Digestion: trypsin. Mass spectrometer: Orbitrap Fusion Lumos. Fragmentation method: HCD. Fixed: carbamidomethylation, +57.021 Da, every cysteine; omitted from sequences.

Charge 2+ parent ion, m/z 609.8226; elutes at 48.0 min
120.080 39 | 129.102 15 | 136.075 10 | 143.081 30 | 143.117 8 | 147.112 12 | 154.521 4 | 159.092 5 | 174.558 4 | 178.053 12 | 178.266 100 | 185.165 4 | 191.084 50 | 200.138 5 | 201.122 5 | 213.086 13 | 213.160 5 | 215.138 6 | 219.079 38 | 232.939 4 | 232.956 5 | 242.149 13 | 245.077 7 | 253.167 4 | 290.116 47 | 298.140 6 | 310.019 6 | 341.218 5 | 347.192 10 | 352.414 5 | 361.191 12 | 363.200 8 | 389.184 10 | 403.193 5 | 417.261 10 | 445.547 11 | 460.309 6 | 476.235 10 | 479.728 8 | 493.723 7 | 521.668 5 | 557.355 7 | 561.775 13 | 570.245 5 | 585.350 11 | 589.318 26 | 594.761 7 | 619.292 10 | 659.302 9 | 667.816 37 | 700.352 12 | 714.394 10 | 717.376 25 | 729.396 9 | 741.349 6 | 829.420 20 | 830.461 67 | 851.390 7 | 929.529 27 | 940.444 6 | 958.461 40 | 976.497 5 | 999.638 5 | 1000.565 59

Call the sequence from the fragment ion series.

Precursor: m/z 609.8226; charge: 2+; neutral mass: 1217.631 Da.

Reading the y ions from the C-terminus, with water plus a proton (19.018) as the start:
y1 147.112: +128.094 = K
y3 347.192: +200.080 = tentatively A + E, order unknown
y4 476.235: +129.043 = E
y5 589.318: +113.083 = L/I
y6 717.376: +128.058 = Q
y7 830.461: +113.085 = L/I
y8 929.529: +99.068 = V
y9 1000.565: +71.036 = A
Difference between MH+ and the last y ion: 218.07 = tentatively A + M(+15.99), or M + S, order unknown

b-ion ladder, read starting at the N-terminus, from a single proton (1.007):
b2 219.079: +218.072 = tentatively A + M(+15.99), or M + S, order unknown
b3 290.116: +71.037 = A
b4 389.184: +99.068 = V

Combined: {218.072}AVLQLE{200.080}K. These steps give only the mass of each gap. L = Leu or Ile.

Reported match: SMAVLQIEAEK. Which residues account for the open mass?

The gap of 218.072 is SM, calculated 218.073.
The gap of 200.080 is AE, calculated 200.080.
Peptide mass: 1217.633 Da (calculated).

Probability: 0.99
Peak identities:
m/z 129.102: y1-H2O
m/z 147.112: y1
m/z 191.084: a2
m/z 219.079: b2
m/z 290.116: b3
m/z 341.218: int VLQ
m/z 347.192: y3
m/z 361.191: a4
m/z 389.184: b4
m/z 476.235: y4
m/z 589.318: y5
m/z 700.352: y6-NH3
m/z 717.376: y6
m/z 830.461: y7
m/z 929.529: y8
m/z 1000.565: y9